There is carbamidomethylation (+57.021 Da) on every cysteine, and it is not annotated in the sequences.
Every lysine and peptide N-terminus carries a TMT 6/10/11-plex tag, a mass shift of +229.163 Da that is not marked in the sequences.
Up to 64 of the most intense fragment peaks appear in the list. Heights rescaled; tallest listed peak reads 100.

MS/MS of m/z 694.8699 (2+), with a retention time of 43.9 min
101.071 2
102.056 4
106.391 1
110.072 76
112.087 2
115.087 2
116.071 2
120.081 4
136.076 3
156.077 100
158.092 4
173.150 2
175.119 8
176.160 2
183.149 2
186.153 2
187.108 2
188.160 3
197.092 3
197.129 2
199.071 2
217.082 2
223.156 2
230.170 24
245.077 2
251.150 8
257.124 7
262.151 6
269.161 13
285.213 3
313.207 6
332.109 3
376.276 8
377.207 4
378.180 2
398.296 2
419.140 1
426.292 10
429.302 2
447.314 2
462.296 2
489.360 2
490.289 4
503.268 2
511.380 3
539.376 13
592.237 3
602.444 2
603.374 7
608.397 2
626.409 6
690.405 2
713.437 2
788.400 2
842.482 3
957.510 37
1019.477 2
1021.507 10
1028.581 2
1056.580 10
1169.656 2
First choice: M(+15.99)LISSEDVLH
Posterior probability: 0.99
PTMs: oxidation on M1; Chemical formula: C57[13C]4H102N13[15N]O20S; Precursor error: +2.3 ppm; Share of listed intensity explained: 76%; Measured neutral mass: 1387.725 Da; Peptide ends: one end was not made by the enzyme; Stretches of unproven order: S5-D7
Peak annotations:
101.071 2 ?
102.056 4 E immonium
106.391 1 ?
110.072 76 H immonium
112.087 2 ?
115.087 2 ?
116.071 2 ?
120.081 4 ?
136.076 3 ?
156.077 100 y1
158.092 4 ?
173.150 2 ?
175.119 8 ?
176.160 2 ?
183.149 2 ?
186.153 2 ?
187.108 2 ?
188.160 3 ?
197.092 3 ?
197.129 2 ?
199.071 2 internal SE-H2O
217.082 2 internal SE
223.156 2 ?
230.170 24 whole tag
245.077 2 internal ED
251.150 8 y2-H2O
257.124 7 ?
262.151 6 ?
269.161 13 y2
285.213 3 ?
313.207 6 ?
332.109 3 internal SED
376.276 8 ?
377.207 4 b1
378.180 2 ?
398.296 2 ?
419.140 1 internal SSED
426.292 10 b2-CH4SO
429.302 2 ?
447.314 2 ?
462.296 2 a2
489.360 2 ?
490.289 4 b2
503.268 2 ?
511.380 3 ?
539.376 13 b3-CH4SO
592.237 3 ?
602.444 2 ?
603.374 7 b3
608.397 2 ?
626.409 6 b4-CH4SO
690.405 2 b4
713.437 2 b5-CH4SO
788.400 2 ?
842.482 3 b6-CH4SO
957.510 37 b7-CH4SO
1019.477 2 ?
1021.507 10 b7
1028.581 2 ?
1056.580 10 b8-CH4SO
1169.656 2 b9-CH4SO

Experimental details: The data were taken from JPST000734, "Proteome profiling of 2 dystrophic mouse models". The analysed material came from Mus musculus. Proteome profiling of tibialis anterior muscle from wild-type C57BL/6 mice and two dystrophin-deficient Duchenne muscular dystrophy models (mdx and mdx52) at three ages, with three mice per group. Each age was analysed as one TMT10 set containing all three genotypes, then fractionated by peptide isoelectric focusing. Recorded for this sample: strain: C57BL/6 background; material: tibialis anterior muscle; health: mixed: healthy and Duchenne muscular dystrophy models; time: 80 weeks of age; multiplexed genotypes: wild type, mdx, mdx52 (3 mice each); fraction: IEF fraction 35. Enzyme: trypsin. The instrument in this experiment was Q Exactive; ions were fragmented by HCD.